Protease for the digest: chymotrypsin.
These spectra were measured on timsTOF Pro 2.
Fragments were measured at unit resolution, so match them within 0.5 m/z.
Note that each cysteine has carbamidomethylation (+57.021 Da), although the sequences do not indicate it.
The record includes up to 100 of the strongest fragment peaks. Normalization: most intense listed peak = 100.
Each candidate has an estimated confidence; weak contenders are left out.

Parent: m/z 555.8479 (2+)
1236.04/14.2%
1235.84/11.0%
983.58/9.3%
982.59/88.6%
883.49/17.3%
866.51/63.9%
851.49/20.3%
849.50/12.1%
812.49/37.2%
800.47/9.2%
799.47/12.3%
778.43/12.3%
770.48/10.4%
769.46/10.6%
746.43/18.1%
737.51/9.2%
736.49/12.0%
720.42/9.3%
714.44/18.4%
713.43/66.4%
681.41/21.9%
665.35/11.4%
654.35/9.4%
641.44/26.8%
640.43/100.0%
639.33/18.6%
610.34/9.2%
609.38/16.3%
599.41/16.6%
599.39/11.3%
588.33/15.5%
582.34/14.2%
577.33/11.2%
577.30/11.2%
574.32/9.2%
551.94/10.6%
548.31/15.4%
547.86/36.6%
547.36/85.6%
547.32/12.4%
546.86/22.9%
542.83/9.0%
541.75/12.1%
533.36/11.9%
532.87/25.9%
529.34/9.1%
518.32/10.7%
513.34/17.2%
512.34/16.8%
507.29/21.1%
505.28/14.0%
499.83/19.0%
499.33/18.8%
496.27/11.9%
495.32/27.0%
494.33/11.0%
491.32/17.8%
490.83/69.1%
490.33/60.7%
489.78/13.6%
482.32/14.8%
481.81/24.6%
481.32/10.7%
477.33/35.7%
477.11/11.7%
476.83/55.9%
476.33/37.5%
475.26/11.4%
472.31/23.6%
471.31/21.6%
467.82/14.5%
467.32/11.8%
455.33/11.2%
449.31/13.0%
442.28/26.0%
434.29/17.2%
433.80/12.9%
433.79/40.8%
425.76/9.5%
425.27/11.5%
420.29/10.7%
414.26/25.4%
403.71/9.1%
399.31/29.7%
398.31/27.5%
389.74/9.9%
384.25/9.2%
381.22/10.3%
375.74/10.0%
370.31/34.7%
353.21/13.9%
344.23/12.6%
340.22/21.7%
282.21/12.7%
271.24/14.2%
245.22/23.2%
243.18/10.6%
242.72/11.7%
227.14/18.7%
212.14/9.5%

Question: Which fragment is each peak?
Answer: 245.22 -> y2 +LL; 471.31 -> y4 +PE; 599.41 -> y5 +K; 713.43 -> y6 +N; 812.49 -> y7 +V; 982.59 -> y9 +GL; 398.31 -> b4; 512.34 -> b5 +N; 640.43 -> b6 +K; 866.51 -> b8 +PE; 433.79 -> b8^2+; 490.33 -> b9^2+ +L; 227.14 -> y2-18; 582.34 -> y5-17; 282.21 -> b3-17; 381.22 -> b4-17; 494.33 -> b5-18; 495.32 -> b5-17; 720.42 -> b7-17; 849.50 -> b8-17; 271.24 -> a3; 370.31 -> a4; 546.86 -> precursor-18^2+; 496.27 -> b5-17 iso1; 641.44 -> b6 iso1; 714.44 -> y6 iso1; 983.58 -> y9 iso1

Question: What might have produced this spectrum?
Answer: KGLVNKPELL - 0.99

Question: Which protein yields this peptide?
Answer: Arpin (ARPIN, Q7Z6K5), residues 117 to 126.

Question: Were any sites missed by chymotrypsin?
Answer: Yes: after L3 and L9 (2 in all).